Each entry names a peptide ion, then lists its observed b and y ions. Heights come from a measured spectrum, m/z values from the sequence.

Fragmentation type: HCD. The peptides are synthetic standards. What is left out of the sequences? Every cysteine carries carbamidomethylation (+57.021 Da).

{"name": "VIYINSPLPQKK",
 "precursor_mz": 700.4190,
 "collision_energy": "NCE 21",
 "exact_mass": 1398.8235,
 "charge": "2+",
 "peaks": {"147.1128": [140, "y1"], "213.1598": [250, "b2"], "275.2078": [30, "y2"], "376.2231": [290, "b3"], "489.3072": [100, "b4"], "500.3191": [310, "y4"], "512.8111": [80, "y9++"], "594.3428": [999, "y10++"], "603.3501": [60, "b5"], "650.8848": [70, "y11++"], "710.4559": [210, "y6"], "797.4880": [180, "y7"], "900.5189": [110, "b8"], "911.5309": [410, "y8"], "1024.6150": [170, "y9"], "1187.6783": [280, "y10"], "1253.7252": [50, "b11"]}}

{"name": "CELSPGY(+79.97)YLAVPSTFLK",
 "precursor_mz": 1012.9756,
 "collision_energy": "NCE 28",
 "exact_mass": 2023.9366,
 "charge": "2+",
 "peaks": {"147.1128": [30, "y1"], "260.1969": [20, "y2"], "290.0805": [370, "b2"], "403.1646": [280, "b3"], "490.1966": [130, "b4"], "692.3978": [999, "y6"], "768.3809": [350, "y13++"], "791.4662": [110, "y7"], "811.8969": [70, "y14++"], "862.5033": [140, "y8"], "975.5873": [90, "y9"], "1138.6506": [70, "y10"], "1333.5535": [40, "b11"], "1535.7545": [310, "y13"], "1622.7866": [40, "y14"]}}

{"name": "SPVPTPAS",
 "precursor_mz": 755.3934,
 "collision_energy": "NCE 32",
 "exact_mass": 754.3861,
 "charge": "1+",
 "peaks": {"185.0921": [90, "b2"], "274.1397": [999, "y3"], "284.1605": [170, "b3"], "375.1874": [80, "y4"], "381.2133": [50, "b4"], "472.2402": [460, "y5"], "482.2609": [120, "b5"], "571.3086": [50, "y6"], "650.3508": [50, "b7"]}}

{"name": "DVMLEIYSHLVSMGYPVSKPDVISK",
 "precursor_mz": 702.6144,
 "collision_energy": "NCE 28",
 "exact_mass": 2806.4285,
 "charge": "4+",
 "peaks": {"147.1128": [117, "y1"], "215.1026": [833, "b2"], "234.1448": [200, "y2"], "346.1431": [416, "b3"], "446.2973": [83, "y4"], "459.2272": [83, "b4"], "535.3162": [999, "y10++"], "588.2698": [83, "b5"], "601.2997": [67, "b10++"], "616.8479": [100, "y11++"], "645.3586": [183, "y12++"], "648.6802": [183, "y18+++"], "658.3770": [216, "y6"], "694.3500": [183, "b12++"], "703.0346": [599, "y19+++"], "740.7293": [383, "y20+++"], "754.3949": [533, "y14++"], "783.7435": [533, "y21+++"], "803.9291": [250, "y15++"], "821.4382": [833, "y22+++"], "860.4711": [117, "y16++"], "865.1183": [583, "y23+++"], "873.5040": [283, "y8"], "972.5166": [216, "y18++"], "1054.0482": [166, "y19++"], "1069.6252": [566, "y10"], "1088.5081": [83, "b9"], "1110.5903": [133, "y20++"], "1175.1116": [83, "y21++"], "1201.5922": [100, "b10"]}}

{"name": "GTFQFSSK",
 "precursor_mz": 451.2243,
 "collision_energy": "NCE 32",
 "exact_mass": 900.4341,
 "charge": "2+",
 "peaks": {"147.1128": [250, "y1"], "159.0764": [310, "b2"], "234.1448": [330, "y2"], "321.1768": [529, "y3"], "372.1898": [100, "y6++"], "434.2034": [10, "b4"], "468.2453": [999, "y4"], "596.3038": [460, "y5"], "743.3723": [719, "y6"]}}

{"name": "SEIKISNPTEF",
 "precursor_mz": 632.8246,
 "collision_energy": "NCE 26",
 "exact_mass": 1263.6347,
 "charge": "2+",
 "peaks": {"166.0863": [360, "y1"], "217.0819": [491, "b2"], "295.1288": [246, "y2"], "330.1660": [131, "b3"], "386.7136": [49, "b7++"], "396.1765": [49, "y3"], "435.2400": [82, "b8++"], "458.2609": [65, "b4"], "468.2453": [180, "y8++"], "485.7638": [229, "b9++"], "493.2293": [720, "y4"], "524.7873": [33, "y9++"], "550.2852": [131, "b10++"], "571.3450": [213, "b5"], "607.2722": [131, "y5"], "658.3770": [279, "b6"], "694.3043": [33, "y6"], "772.4199": [999, "b7"], "807.3883": [33, "y7"], "869.4727": [49, "b8"], "935.4833": [180, "y8"], "970.5204": [442, "b9"], "1048.5674": [147, "y9"], "1099.5630": [229, "b10"]}}

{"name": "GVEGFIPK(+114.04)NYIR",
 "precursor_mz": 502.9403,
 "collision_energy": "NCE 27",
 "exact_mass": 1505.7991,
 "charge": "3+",
 "peaks": {"157.0972": [150, "b2"], "175.1190": [30, "y1"], "286.1397": [20, "b3"], "288.2030": [30, "y2"], "343.1612": [10, "b4"], "404.2272": [20, "y5++"], "451.2664": [40, "y3"], "452.7536": [999, "y6++"], "490.2296": [30, "b5"], "509.2956": [140, "y7++"], "565.3093": [100, "y4"], "603.3137": [20, "b6"], "611.3406": [20, "y9++"], "666.8510": [20, "b11++"], "675.8619": [60, "y10++"], "807.4471": [30, "y5"], "904.4999": [539, "y6"], "1017.5840": [30, "y7"]}}

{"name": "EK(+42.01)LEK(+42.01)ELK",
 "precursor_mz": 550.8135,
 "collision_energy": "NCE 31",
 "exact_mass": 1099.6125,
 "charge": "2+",
 "peaks": {"147.1128": [170, "y1"], "260.1969": [160, "y2"], "300.1554": [210, "b2"], "389.2395": [100, "y3"], "401.2395": [50, "y6++"], "413.2395": [150, "b3"], "486.2922": [90, "y7++"], "542.2820": [110, "b4"], "559.3450": [310, "y4"], "688.3876": [619, "y5"], "712.3876": [390, "b5"], "801.4716": [999, "y6"], "841.4302": [10, "b6"]}}

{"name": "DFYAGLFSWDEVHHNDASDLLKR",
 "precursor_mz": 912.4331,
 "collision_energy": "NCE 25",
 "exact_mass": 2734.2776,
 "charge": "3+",
 "peaks": {"175.1190": [102, "y1"], "263.1026": [428, "b2"], "426.1660": [510, "b3"], "497.2031": [184, "b4"], "529.3820": [102, "y4"], "554.2245": [224, "b5"], "584.8071": [61, "y10++"], "653.3365": [102, "y11++"], "667.3086": [245, "b6"], "702.8707": [61, "y12++"], "767.3920": [102, "y13++"], "802.4781": [82, "y7"], "814.3770": [82, "b7"], "824.9055": [122, "y14++"], "901.4091": [61, "b8"], "917.5051": [20, "y8"], "917.9452": [245, "y15++"], "961.4612": [693, "y16++"], "1031.5480": [61, "y9"], "1034.9954": [999, "y17++"], "1091.5375": [224, "y18++"], "1120.0482": [897, "y19++"], "1155.5668": [591, "y20++"], "1168.6069": [61, "y10"], "1237.0984": [184, "y21++"], "1305.6658": [41, "y11"]}}

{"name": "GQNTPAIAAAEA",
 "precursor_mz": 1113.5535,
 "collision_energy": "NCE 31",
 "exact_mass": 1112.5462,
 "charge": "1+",
 "peaks": {"186.0873": [438, "b2"], "300.1302": [296, "b3"], "401.1779": [958, "b4"], "545.2930": [133, "y6"], "569.2678": [255, "b6"], "682.3519": [938, "b7"], "713.3828": [999, "y8"], "753.3890": [714, "b8"], "824.4261": [347, "b9"], "895.4632": [326, "b10"]}}